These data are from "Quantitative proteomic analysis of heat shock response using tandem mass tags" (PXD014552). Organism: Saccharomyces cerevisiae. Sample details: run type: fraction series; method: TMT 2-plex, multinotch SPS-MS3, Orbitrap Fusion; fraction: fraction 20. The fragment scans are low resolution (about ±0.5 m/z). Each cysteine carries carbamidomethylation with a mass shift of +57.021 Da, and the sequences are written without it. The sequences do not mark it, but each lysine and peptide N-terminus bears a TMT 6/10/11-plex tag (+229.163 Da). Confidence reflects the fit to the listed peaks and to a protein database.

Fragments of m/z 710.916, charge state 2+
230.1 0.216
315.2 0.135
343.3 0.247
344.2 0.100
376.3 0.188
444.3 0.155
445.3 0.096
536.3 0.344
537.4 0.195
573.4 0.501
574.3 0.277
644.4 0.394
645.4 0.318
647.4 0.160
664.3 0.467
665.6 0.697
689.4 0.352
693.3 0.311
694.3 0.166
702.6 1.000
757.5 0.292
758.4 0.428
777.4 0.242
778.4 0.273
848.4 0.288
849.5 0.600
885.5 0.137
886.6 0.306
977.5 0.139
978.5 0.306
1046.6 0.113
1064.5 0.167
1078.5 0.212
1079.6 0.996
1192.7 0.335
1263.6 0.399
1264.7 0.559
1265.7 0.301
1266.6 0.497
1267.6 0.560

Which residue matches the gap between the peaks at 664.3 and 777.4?
Between the peaks lies a gap of 113.1, matching leucine or isoleucine (L/I), for which the residue mass is 113.1.

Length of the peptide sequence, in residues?
It contains 8 residues.

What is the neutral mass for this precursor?
1419.817 Da, from (m/z − 1.00728) × 2.

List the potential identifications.
#1 LTEAIQCK	99%

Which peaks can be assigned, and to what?
a1 at 315.2 | b1 at 343.3 | y1 at 376.3 | b2 at 444.3 | y2 at 536.3 | b3 at 573.4 | b4 at 644.4 | y3-NH3 at 647.4 | y3 at 664.3 | b5 at 757.5 | y4 at 777.4 | y5 at 848.4 | b6 at 885.5 | y6 at 977.5 | y7 at 1078.5

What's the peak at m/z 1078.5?
You are looking at y7 at m/z 1078.5, which corresponds to the last 7 residues (TEAIQCK), charge 1+.

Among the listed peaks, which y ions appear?
y1, y2, y3, y4, y5, y6 and y7.

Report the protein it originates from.
Gamma-glutamyl phosphate reductase (PRO2, P54885), residues 308 to 315.